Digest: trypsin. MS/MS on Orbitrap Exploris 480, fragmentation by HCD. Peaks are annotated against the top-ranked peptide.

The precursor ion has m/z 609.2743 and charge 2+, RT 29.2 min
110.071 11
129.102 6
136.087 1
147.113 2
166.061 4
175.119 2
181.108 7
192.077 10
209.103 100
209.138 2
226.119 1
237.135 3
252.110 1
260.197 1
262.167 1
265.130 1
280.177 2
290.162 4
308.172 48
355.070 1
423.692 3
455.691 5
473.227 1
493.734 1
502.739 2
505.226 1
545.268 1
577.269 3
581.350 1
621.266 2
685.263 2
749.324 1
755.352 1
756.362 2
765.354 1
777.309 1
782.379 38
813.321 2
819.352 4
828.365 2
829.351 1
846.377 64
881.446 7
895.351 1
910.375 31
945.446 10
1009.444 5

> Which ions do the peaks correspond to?
175.119 -> y1 | 685.263 -> y5 | 813.321 -> y6 | 910.375 -> y7 | 455.691 -> y7 2+ | 1009.444 -> y8 | 505.226 -> y8 2+ | 209.103 -> b2 | 308.172 -> b3 | 621.266 -> y5-CH4SO | 749.324 -> y6-CH4SO | 846.377 -> y7-CH4SO | 423.692 -> y7-CH4SO 2+ | 945.446 -> y8-CH4SO | 473.227 -> y8-CH4SO 2+ | 290.162 -> b3-H2O | 181.108 -> a2 | 280.177 -> a3 | 209.138 -> int HV-CO | 226.119 -> int PQ | 237.135 -> int HV | 110.071 -> Imm-H

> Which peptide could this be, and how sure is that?
AHVPQSEM[+15.9949]M[+15.9949]R, 0.99

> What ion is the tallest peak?
Peak at m/z 209.103, assigned b2: the first 2 residues (AH), charge 1+.

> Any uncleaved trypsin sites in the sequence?
Missed cleavages: none.

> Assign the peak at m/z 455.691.
m/z 455.691 corresponds to y7 2+, i.e. the last 7 residues (PQSEMMR), charge 2+.